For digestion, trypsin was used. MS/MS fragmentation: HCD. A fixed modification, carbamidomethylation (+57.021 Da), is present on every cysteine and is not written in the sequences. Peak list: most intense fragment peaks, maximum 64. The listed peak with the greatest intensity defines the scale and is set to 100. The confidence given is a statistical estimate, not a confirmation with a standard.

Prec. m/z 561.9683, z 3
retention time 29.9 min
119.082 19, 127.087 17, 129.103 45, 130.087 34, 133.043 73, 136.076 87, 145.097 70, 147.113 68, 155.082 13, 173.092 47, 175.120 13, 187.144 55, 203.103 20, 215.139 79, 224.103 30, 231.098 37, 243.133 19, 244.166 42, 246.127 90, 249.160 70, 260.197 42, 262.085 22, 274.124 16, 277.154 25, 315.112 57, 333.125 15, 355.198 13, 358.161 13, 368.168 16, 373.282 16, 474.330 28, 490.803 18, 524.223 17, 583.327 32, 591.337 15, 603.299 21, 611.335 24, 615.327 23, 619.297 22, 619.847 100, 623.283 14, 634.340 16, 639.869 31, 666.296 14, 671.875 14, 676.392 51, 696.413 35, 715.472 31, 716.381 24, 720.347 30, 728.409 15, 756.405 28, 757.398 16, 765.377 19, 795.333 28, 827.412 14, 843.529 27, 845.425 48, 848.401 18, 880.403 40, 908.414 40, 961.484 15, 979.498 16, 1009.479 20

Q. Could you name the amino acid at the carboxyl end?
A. Lysine, symbol K.

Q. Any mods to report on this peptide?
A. No, none to report.

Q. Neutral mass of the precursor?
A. (m/z − 1.00728) × 3 = 1682.883 Da.

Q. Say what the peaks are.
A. y1-H2O+ = 129.10, y1-NH3+ = 130.09, imm(C(cam)) = 133.04, a2+ = 145.10, y1+ = 147.11, b2-H2O+ = 155.08, b2+ = 173.09, y3++ = 187.14, y2+ = 260.20, b3-H2O+ = 315.11, b3+ = 333.13, y3+ = 373.28, y4+ = 474.33, y9++ = 490.80, y11++ = 591.34, y12-NH3++ = 611.34, y12++ = 619.85, y13++ = 676.39, y7+ = 715.47, y14++ = 756.41, y8+ = 843.53

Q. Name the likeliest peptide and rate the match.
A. ATCIGSNHQAAVTLLK
Confidence: firm
Alternative assignments: none in contention

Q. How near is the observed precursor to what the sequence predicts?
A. Referenced to the computed m/z of 561.9664, the error is +3.4 ppm.

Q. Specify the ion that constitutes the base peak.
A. At m/z 619.847: y12++, corresponding to the last 12 residues (GSNHQAAVTLLK), charge 2+.

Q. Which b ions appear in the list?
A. b2 and b3.